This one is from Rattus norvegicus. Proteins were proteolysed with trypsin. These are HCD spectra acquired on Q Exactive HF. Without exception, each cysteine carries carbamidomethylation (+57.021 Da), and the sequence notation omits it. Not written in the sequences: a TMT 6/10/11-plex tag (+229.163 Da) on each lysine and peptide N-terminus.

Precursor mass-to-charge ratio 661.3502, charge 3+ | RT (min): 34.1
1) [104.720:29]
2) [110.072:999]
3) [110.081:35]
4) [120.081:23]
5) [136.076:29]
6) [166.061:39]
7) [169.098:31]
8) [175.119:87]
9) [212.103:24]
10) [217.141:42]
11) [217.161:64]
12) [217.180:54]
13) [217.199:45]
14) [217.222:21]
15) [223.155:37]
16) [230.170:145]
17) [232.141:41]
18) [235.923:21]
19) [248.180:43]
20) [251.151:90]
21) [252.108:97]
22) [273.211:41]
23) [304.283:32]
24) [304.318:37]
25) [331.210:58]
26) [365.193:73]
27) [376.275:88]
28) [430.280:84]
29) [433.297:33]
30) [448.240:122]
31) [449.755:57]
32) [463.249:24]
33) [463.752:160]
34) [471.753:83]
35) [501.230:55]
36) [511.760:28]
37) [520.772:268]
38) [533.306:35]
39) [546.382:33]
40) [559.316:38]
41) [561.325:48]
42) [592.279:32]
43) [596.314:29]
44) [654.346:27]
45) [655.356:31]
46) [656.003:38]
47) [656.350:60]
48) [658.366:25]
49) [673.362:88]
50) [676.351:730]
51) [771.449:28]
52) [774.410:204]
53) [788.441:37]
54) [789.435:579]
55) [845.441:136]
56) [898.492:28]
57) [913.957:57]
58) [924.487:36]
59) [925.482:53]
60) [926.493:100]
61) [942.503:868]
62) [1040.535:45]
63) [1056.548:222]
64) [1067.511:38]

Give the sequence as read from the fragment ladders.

With a charge of 3+, the precursor at m/z 661.3502 amounts to 1981.029 Da as a neutral molecule.

y series | from C-terminus | start H2O + H+ (19.018):
y1 175.119: +156.101 = R
y2 232.141: +57.022 = G
y3 331.210: +99.069 = V
y4 430.280: +99.070 = V
y5 559.316: +129.036 = E
y6 673.362: +114.046 = N
y7 774.410: +101.048 = T
y8 845.441: +71.031 = A
y9 942.503: +97.062 = P
y10 1056.548: +114.045 = N
MH+ minus the last y ion: 925.49 = a gap, left open

Starting from a proton (1.007), the b series reads from the N-terminus:
b 448.240: +447.233 = possibly A + M(+15.99), or M + S, after taking off the terminal +229.16
b 561.325: +113.085 = L/I
b 676.351: +115.026 = D
b 789.435: +113.084 = L/I
b 926.493: +137.058 = H
b 1040.535: +114.042 = N

Reading, N- to C-terminus: <gap 447.233>LDLHNPATNEVVGR (unresolved stretches are given as masses). I and L are not distinguished.

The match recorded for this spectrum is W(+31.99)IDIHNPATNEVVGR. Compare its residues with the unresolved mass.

(+229.16)-W(+31.99) accounts for the 447.233 gap (calc. 447.232).
The whole peptide comes to 1981.022 Da, against 1981.029 measured.

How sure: 90%
Interpreted peaks: 110.072 imm(H) | 169.098 internal-PA | 175.119 y(1) | 212.103 internal-NP | 223.155 internal-IH-CO | 230.170 tag ion | 232.141 y(2) | 251.151 internal-IH | 252.108 internal-HN | 331.210 y(3) | 365.193 internal-IHN | 430.280 y(4) | 448.240 b(1) | 463.752 b(5) 2+ | 471.753 y(9) 2+ | 511.760 b(6)-H2O 2+ | 520.772 b(6) 2+ | 559.316 y(5) | 561.325 b(2) | 673.362 y(6) | 676.351 b(3) | 774.410 y(7) | 789.435 b(4) | 845.441 y(8) | 924.487 y(9)-H2O | 925.482 y(9)-NH3 | 926.493 b(5) | 942.503 y(9) | 1040.535 b(6) | 1056.548 y(10)